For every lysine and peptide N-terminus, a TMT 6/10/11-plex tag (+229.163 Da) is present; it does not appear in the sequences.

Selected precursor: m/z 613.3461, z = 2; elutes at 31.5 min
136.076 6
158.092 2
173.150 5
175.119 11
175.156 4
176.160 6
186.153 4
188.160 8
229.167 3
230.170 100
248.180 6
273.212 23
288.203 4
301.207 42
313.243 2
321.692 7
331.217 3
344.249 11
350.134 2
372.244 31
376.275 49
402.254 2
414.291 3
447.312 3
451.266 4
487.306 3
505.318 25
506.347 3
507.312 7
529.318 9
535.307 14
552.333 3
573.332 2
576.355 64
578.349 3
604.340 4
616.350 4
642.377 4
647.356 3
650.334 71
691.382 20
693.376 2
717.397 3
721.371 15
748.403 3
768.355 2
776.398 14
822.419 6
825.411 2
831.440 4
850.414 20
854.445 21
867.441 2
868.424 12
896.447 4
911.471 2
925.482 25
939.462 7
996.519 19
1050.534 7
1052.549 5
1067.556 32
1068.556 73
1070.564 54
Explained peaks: y1 376.275, y2 505.318, y3 576.355, y4 691.382, y5 854.445, y6 925.482, b1 301.207, b2 372.244, b3 535.307, b4 650.334, b5 721.371, b6 850.414, y2-18 487.306, a1 273.212, a2 344.249, a3 507.312, a5 693.376, a6 822.419, parent-18^2 604.340, internal-AYD 350.134, immonium Y 136.076, tag ion 230.170
Suggested sequence: AAYDAEK, probability 99%
Formula: C49[13C]8H90N10[15N]2O17; Precursor error: +1.7 ppm; Share of listed intensity explained: 61%; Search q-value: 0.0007; Residues the ladder does not order: none
Probably mixed in: TASGTEYIR (2+), giving y1 175.119, y2 288.203, b2 402.254, y3 451.266, b5 647.356, b6 776.398, y7 825.411, y8 896.447, b7 939.462, b8 1052.549

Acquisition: Organism(s): Drosophila melanogaster. Experimental condition: run type: fraction series; strain: w1118; material: thorax (skeletal muscle), male; mixed conditions: age 1 week and 8 weeks; fraction: 7. The peptides result from digestion with trypsin. Setup: Orbitrap Fusion, HCD.